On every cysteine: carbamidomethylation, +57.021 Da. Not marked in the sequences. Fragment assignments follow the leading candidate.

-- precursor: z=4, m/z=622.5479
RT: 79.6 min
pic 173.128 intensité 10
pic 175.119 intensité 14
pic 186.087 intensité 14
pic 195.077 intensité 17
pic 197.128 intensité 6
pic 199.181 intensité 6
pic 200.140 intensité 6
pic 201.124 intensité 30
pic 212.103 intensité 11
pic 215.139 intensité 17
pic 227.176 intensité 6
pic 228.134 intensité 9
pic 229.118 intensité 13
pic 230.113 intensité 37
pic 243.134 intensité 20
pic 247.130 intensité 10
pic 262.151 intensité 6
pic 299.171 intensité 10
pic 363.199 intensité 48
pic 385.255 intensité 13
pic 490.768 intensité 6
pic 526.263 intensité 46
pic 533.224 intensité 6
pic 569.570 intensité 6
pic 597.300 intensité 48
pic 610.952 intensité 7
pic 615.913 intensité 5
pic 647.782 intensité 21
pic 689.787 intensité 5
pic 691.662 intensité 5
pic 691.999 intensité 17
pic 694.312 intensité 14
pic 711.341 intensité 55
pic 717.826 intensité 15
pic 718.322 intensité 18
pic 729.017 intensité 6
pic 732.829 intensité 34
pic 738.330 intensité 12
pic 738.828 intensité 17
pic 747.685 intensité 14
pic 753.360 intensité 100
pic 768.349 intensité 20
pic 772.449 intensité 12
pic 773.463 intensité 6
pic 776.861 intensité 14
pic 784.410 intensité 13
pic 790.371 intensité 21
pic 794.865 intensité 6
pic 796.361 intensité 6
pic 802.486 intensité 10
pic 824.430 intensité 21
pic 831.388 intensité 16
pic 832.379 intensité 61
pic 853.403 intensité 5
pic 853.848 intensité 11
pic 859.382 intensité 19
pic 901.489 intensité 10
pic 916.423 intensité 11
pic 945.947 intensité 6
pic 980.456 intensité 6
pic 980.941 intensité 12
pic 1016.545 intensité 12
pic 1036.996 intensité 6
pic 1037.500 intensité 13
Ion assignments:
* 175.119 = y1
* 262.151 = y2
* 363.199 = y3
* 526.263 = y4
* 597.300 = y5
* 711.341 = y6
* 824.430 = y7
* 738.330 = y13(2+)
* 794.865 = y14(2+)
* 859.382 = y15(2+)
* 980.456 = y17(2+)
* 1036.996 = y18(2+)
* 230.113 = b2
* 694.312 = y6-17
* 212.103 = b2-18
* 299.171 = internal-GQL
* 738.828 = y13(2+) M+1
* 1037.500 = y18(2+) M+1
Top hit: TQGQLEIEIEDLGAQLNAYTSR and a calcium ion in place of two protons (+37.947 Da), position not fixed by the fragments
Confidence: 90%
Organism: Psylliodes chrysocephalus
Precursor neutral mass: 2486.162 Da

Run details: Source organism: Psylliodes chrysocephalus. Sample details: material: whole body, adult females (pool of 4). Protease for the digest: trypsin. Spectra from Q Exactive, fragmentation method HCD.